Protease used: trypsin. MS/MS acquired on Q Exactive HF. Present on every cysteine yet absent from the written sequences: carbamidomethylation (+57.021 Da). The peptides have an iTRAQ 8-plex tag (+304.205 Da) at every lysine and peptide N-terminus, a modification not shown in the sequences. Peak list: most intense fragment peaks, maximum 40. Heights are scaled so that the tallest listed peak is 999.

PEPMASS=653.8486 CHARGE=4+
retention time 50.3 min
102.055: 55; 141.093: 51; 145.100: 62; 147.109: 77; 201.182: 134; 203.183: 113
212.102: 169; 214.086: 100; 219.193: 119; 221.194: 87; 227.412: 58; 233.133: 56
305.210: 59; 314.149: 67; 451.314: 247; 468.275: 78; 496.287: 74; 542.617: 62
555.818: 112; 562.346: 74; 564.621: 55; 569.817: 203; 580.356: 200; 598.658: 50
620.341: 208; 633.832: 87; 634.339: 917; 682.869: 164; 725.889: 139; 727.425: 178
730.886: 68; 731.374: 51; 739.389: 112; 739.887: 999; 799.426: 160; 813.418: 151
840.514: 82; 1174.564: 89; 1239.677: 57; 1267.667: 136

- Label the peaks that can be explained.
  m/z 102.06: imm. E
m/z 212.10: int PN
m/z 305.21: tag ion
m/z 451.31: y1
m/z 468.28: b1
m/z 496.29: b7²⁺
m/z 562.35: y2-H2O
m/z 569.82: b8²⁺
m/z 580.36: y2
m/z 634.34: b9²⁺
m/z 682.87: b10²⁺
m/z 727.43: y3
m/z 730.89: b11-H2O²⁺
m/z 731.37: b11-NH3²⁺
m/z 739.89: b11²⁺
m/z 813.42: b12²⁺
m/z 840.51: y4
m/z 1239.68: a9
m/z 1267.67: b9

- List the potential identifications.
  1. YVRPGGGFEPNFM(ox)LFEK - almost certain

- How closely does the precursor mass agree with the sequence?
  Compared with the calculated m/z (653.8502), the error amounts to -2.5 ppm.